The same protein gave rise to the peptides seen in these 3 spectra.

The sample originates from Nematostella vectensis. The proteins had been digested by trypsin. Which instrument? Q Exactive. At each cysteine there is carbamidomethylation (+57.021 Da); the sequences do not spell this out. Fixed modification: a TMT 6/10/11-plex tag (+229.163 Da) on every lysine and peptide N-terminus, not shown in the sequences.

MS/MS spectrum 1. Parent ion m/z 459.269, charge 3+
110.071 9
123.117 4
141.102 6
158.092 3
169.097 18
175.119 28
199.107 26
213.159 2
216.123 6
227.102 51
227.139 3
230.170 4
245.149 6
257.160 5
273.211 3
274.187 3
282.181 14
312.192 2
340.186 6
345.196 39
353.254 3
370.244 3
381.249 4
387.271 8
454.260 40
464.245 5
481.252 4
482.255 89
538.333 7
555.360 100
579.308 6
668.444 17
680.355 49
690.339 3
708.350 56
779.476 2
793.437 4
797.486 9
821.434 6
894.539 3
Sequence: DHPEIPALVR
Probability correct: 99%
Could also be: none found
Peak annotations: imm(H) at 110.071 | int(PA-CO) at 141.102 | y1-NH3 at 158.092 | int(PA) at 169.097 | y1 at 175.119 | int(PE-CO) at 199.107 | int(LV) at 213.159 | int(PE) at 227.102 | tag ion at 230.170 | y2-NH3 at 257.160 | y2 at 274.187 | int(IPA) at 282.181 | int(PEI) at 340.186 | b1 at 345.196 | y3-NH3 at 370.244 | int(PALV) at 381.249 | y3 at 387.271 | a2 at 454.260 | b2-H2O at 464.245 | b2 at 482.255 | y5-NH3 at 538.333 | y5 at 555.360 | b3 at 579.308 | y6 at 668.444 | a4 at 680.355 | b4-H2O at 690.339 | b4 at 708.350 | y7-H2O at 779.476 | a5 at 793.437 | y7 at 797.486 | b5 at 821.434 | y8 at 894.539

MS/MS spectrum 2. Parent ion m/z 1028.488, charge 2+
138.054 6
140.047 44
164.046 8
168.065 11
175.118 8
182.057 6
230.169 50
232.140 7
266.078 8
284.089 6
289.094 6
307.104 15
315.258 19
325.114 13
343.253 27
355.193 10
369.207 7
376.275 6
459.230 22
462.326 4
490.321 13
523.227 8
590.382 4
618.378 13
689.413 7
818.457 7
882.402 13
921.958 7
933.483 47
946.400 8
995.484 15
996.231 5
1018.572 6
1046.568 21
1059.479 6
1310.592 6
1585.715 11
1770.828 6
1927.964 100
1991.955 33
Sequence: IFQAEDIPQM(ox)DSGM(ox)GR
Probability correct: 99%
Could also be: none found
Peak annotations: y1 at 175.118 | tag ion at 230.169 | y2 at 232.140 | a1 at 315.258 | b1 at 343.253 | y5-CH4SO at 459.230 | a2 at 462.326 | b2 at 490.321 | y5 at 523.227 | a3 at 590.382 | b3 at 618.378 | b4 at 689.413 | b5 at 818.457 | b6 at 933.483 | y9-CH4SO at 946.400 | a7 at 1018.572 | b7 at 1046.568 | y10-CH4SO at 1059.479

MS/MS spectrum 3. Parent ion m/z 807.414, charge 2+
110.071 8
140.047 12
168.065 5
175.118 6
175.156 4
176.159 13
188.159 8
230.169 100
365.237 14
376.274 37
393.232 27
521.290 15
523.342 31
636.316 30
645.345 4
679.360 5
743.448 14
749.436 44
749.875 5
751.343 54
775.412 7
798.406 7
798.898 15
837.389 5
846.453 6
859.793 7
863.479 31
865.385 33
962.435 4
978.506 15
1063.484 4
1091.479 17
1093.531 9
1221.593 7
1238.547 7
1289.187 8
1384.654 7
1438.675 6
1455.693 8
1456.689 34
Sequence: YQDDNPEFK
Probability correct: 99%
Could also be: none found
Peak annotations: tag ion at 230.169 | a1 at 365.237 | y1 at 376.274 | b1 at 393.232 | b2 at 521.290 | y2 at 523.342 | b3 at 636.316 | y4 at 749.436 | b4 at 751.343 | precursor-H2O^2 at 798.406 | precursor-NH3^2 at 798.898 | a5 at 837.389 | y5-NH3 at 846.453 | y5 at 863.479 | b5 at 865.385 | b6 at 962.435 | y6 at 978.506 | a7 at 1063.484 | b7 at 1091.479 | y7 at 1093.531 | y8 at 1221.593 | b8 at 1238.547

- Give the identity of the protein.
  C2 domain-containing protein (NEMVEDRAFT_v1g98802, A7RZG6).